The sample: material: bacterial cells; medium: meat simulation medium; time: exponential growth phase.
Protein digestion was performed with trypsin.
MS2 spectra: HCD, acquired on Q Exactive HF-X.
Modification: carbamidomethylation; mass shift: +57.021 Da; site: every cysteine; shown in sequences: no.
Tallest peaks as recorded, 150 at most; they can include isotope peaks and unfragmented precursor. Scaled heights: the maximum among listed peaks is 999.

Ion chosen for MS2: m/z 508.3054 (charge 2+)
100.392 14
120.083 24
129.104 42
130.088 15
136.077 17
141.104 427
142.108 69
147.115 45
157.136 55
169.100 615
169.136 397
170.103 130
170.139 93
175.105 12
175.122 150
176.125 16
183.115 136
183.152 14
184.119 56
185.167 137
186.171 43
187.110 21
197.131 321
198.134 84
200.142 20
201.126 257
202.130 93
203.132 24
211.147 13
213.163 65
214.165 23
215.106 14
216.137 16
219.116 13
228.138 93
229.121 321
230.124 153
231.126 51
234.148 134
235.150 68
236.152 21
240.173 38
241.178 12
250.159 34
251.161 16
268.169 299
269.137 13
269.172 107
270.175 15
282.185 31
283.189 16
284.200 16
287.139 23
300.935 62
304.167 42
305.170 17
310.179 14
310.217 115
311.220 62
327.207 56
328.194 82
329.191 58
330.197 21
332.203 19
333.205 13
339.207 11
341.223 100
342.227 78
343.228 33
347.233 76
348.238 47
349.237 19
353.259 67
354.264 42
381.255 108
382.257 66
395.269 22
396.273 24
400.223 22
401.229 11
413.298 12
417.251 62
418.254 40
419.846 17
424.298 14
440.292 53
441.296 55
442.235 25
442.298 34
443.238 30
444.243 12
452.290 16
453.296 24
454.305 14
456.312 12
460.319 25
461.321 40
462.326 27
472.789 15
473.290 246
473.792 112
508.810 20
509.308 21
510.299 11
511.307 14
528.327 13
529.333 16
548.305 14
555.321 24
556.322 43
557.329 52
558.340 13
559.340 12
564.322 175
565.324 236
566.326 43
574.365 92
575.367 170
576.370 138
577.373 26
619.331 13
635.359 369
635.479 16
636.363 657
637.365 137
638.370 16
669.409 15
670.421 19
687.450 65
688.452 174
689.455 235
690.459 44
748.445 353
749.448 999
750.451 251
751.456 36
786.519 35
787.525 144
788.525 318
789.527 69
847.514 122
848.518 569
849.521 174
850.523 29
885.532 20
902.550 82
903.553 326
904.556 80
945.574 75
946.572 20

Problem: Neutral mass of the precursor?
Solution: 1014.596 Da = 2 × (m/z − 1.00728).

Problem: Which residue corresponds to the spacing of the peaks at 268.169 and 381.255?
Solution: The gap is 113.086, which matches leucine or isoleucine (L/I), residue mass 113.084.

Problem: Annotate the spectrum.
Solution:
mz,ion
169.100,b2
141.104,a2
635.359,y5
748.445,y6
268.169,b3
564.322,y4
175.122,y1
170.103,b2+i
847.514,y7
310.217,int PVL
381.255,b4
269.172,b3+i
142.108,a2+i
353.259,a4
417.251,y3
304.167,y2
240.173,a3
250.159,b3-H2O
120.083,imm F
287.139,y2-NH3
400.223,y3-NH3
332.203,int LAF
305.170,y2+i
176.125,y1+i
452.290,b5
284.200,int VLA
472.789,y8(2+)
270.175,b3+2i
424.298,a5
528.327,int PVLAF
241.178,a3+i
401.229,y3-NH3+i

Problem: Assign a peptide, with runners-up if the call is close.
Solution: APVLAFLER
Probability correct: 90%
Likely co-fragmented peptide: LDVINLISK (2+), giving y1 147.115, b2 229.121, y2 234.148, y3 347.233, y4 460.319, b5 555.321, y5 574.365, y6 687.450, y7 786.519